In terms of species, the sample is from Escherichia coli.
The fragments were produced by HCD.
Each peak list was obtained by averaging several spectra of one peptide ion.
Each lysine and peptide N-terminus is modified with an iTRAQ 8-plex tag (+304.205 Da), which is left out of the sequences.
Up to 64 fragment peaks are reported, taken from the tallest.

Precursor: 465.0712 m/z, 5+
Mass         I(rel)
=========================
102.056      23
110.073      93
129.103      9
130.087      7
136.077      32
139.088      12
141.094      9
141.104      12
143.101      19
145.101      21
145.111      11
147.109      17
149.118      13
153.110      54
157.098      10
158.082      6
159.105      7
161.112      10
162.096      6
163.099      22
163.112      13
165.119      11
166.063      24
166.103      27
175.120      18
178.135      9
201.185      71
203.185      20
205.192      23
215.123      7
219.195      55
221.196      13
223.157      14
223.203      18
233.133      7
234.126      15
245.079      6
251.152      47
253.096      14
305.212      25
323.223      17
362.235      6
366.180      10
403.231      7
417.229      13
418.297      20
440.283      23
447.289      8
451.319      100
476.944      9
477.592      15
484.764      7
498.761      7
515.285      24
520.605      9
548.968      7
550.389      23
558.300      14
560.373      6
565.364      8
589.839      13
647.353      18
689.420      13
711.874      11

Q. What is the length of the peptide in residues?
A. Length: 11 residues.

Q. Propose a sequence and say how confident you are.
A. LHDYYKDEVVK
P(correct): 0.99

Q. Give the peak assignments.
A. 451.32: y1, 550.39: y2, 418.30: b1, 417.23: b4^2, 498.76: b5^2, 476.94: b6^3, 515.29: b7^3, 558.30: b8^3, 102.06: immonium E, 110.07: immonium H, 136.08: immonium Y, 305.21: cleaved tag

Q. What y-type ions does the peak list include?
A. y1 and y2.